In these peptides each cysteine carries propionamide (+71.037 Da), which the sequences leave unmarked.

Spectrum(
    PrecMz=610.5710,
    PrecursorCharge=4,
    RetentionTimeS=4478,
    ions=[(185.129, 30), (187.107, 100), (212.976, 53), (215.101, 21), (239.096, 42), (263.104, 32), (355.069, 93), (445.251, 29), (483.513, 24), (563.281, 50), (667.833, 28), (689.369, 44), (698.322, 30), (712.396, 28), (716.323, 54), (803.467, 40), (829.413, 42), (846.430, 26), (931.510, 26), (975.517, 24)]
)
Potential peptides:
* IAALQSAGVVVSMSPAQLGTTM(ox)YK | 60%
Observed mass: 2438.255 Da
Identified fragments: y6 at 716.323 | y7 at 829.413 | y10²⁺ at 563.281 | b2 at 185.129 | b8 at 712.396 | y6-H2O at 698.322

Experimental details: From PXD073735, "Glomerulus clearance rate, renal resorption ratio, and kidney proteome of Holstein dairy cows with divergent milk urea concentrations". Species: Bos taurus. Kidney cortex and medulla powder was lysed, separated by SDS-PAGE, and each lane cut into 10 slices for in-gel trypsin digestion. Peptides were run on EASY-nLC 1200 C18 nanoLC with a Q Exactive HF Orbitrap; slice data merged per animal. Recorded for this sample: strain: German Holstein; material: kidney cortex and medulla; medium: total mixed ration, 15% crude protein. The enzyme used for digestion was trypsin. Data acquired on Q Exactive HF.